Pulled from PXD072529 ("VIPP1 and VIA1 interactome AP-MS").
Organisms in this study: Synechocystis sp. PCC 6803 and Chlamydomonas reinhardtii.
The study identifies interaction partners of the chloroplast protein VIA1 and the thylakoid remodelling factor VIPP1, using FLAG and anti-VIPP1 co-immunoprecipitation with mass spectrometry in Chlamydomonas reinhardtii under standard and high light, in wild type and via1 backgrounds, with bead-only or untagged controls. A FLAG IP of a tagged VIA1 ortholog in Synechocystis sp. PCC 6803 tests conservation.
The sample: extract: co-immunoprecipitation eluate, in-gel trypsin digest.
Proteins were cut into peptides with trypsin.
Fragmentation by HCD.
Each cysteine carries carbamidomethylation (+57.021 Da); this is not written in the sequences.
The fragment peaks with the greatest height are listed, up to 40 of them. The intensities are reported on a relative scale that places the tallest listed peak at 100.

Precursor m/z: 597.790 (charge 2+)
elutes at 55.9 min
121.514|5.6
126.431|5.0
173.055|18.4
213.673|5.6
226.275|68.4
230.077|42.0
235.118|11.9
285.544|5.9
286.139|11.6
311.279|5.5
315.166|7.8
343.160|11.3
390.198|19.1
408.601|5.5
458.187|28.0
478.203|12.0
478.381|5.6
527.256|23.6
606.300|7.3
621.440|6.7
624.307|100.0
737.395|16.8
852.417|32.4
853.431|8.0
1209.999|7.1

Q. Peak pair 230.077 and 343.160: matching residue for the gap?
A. The gap is 113.083, which matches leucine or isoleucine (L/I), residue mass 113.084.

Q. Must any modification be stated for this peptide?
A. None to report.

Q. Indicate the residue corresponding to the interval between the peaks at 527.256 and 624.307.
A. Gap of 97.051 observed, consistent with residue mass 97.053 for proline (P).

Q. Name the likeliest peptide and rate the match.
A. DGGLDIPHNEK
Certainty: very high

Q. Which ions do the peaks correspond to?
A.
| m/z | ion |
|---|---|
| 173.055 | b2 |
| 230.077 | b3 |
| 235.118 | int PH |
| 286.139 | int GLD |
| 315.166 | a4 |
| 343.160 | b4 |
| 390.198 | y3 |
| 458.187 | b5 |
| 478.203 | int PHNE |
| 527.256 | y4 |
| 606.300 | y5-H2O |
| 624.307 | y5 |
| 737.395 | y6 |
| 852.417 | y7 |

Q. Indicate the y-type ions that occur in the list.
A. y3, y4, y5, y6 and y7.

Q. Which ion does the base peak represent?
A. m/z 624.307: y5, the last 5 residues (PHNEK), charge 1+.

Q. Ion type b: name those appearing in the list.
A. b2, b3, b4 and b5.

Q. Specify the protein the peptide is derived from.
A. Large ribosomal subunit protein uL18 C-terminal eukaryotes domain-containing protein (CHLRE_14g621450v5, A8HP55, Chlamydomonas reinhardtii), residues 168 to 178.